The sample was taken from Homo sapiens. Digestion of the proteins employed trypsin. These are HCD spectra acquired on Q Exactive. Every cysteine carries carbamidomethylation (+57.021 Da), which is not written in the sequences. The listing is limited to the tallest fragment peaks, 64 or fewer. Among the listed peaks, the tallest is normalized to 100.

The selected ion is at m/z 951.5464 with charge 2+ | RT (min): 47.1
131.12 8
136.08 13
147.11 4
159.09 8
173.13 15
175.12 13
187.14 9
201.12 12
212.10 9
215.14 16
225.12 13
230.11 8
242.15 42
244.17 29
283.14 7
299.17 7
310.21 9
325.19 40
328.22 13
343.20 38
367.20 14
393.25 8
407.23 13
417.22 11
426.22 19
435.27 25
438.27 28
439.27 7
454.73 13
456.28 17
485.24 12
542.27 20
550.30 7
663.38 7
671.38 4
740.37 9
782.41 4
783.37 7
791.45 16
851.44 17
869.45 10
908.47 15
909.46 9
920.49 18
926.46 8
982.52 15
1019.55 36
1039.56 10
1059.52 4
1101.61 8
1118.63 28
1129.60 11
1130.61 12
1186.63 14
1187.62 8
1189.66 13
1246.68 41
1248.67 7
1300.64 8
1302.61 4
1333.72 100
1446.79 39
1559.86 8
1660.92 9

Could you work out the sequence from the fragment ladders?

The precursor ion at m/z 951.5464 carries charge 2+, so its neutral mass is 1901.078 Da.

For the y series, read from the C-terminus and start from water plus a proton (19.018):
y1 175.12: +156.10 = R
y3 435.27: +260.15 = a gap that fits F + L/I (order open)
y4 550.30: +115.03 = D
y5 663.38: +113.08 = L/I
y6 791.45: +128.07 = Q
y7 920.49: +129.04 = E
y8 1019.55: +99.06 = V
y9 1118.63: +99.08 = V
y10 1189.66: +71.03 = A
y11 1246.68: +57.02 = G
y12 1333.72: +87.04 = S
y13 1446.79: +113.07 = L/I
y14 1559.86: +113.07 = L/I
y15 1660.92: +101.06 = T
Spacing between the final y ion and MH+: 241.17 = a gap that fits K + L/I (order open)

Starting from a proton (1.007), the b series reads from the N-terminus:
b2 242.15: +241.14 = a gap that fits L/I + Q (order open)
b3 343.20: +101.05 = T
b4 456.28: +113.08 = L/I

From these steps alone: <gap 241.14>TLLSGAVVEQLD<gap 260.15>R. Leu and Ile weigh the same, so both are written L.

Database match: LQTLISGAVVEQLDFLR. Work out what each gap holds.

241.14 Da is LQ, whose residues add up to 241.143.
260.15 Da is FL, whose residues add up to 260.152.
The whole peptide comes to 1901.062 Da, against 1901.078 measured.

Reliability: 90%
Fragment matches: 173.13: IS-CO internal, 175.12: y(1)+, 187.14: TL-CO internal, 201.12: IS internal, 212.10: QT-H2O internal, 215.14: TL internal, 225.12: b(2)-NH3+, 230.11: QT internal, 242.15: b(2)+, 310.21: TLI-H2O internal, 325.19: b(3)-H2O+, 328.22: TLI internal, 343.20: b(3)+, 435.27: y(3)+, 438.27: b(4)-H2O+, 456.28: b(4)+, 550.30: y(4)+, 663.38: y(5)+, 791.45: y(6)+, 920.49: y(7)+, 1019.55: y(8)+, 1101.61: y(9)-NH3+, 1118.63: y(9)+, 1189.66: y(10)+, 1246.68: y(11)+, 1333.72: y(12)+, 1446.79: y(13)+, 1559.86: y(14)+, 1660.92: y(15)+